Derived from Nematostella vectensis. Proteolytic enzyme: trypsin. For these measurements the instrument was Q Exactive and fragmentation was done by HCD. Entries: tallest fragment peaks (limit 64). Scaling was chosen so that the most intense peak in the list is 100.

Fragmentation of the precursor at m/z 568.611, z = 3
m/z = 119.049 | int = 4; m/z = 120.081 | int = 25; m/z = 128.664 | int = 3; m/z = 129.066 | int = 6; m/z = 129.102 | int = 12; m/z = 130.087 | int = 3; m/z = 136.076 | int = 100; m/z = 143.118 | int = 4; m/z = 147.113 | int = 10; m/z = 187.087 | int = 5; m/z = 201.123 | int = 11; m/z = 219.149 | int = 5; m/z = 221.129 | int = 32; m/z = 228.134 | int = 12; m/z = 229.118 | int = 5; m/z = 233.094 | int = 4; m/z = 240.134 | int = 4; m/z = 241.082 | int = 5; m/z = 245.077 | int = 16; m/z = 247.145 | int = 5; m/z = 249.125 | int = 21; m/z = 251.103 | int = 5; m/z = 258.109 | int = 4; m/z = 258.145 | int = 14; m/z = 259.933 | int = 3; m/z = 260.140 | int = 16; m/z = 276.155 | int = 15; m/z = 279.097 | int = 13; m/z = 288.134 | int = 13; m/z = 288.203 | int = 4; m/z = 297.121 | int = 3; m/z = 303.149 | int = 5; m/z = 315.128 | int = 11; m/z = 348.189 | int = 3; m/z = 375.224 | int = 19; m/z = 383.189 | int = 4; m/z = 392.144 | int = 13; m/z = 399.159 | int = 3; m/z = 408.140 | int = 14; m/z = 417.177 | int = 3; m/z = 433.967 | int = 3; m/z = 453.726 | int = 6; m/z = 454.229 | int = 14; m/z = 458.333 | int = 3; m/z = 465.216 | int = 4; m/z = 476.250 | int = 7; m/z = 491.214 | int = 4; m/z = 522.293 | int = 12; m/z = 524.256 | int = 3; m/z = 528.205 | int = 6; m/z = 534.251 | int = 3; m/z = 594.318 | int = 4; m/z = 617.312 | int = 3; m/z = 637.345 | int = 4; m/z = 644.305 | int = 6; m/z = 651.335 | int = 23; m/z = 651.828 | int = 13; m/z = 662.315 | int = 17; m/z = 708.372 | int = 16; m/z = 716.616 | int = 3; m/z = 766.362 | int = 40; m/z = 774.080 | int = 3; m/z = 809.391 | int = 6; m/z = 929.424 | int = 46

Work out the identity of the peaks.
136.08  immonium Y
929.42  y7
766.36  y6
221.13  a2
120.08  immonium F
651.34  y5
249.13  b2
375.22  y3
662.32  b6
245.08  int. DE
276.16  y2
258.15  y2-H2O
408.14  int. YDE
279.10  int. YD
392.14  int. DEF
522.29  y4
129.10  y1-H2O
228.13  int. VQ
201.12  int. VE-CO
315.13  int. QEG
147.11  y1
476.25  b4
644.31  b6-H2O
247.15  int. FV
251.10  int. YD-CO
219.15  int. FV-CO
229.12  int. VE
491.21  int. DEFV
258.11  int. QE
465.22  y7++
130.09  y1-NH3
348.19  b3
297.12  int. QEG-H2O

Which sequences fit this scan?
{"TFVQEGIYDEFVEK": 0.99}

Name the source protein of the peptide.
Aldehyde dehydrogenase domain-containing protein (NEMVEDRAFT_v1g179476, A7RLS5), residues 331 to 344.

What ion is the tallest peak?
m/z 136.076, ion immonium Y, the immonium ion of tyrosine.

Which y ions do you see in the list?
y1, y2, y3, y4, y5, y6 and y7.

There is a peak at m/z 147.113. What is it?
The peak at m/z 147.113 is y1: the last residue (K), charge 1+.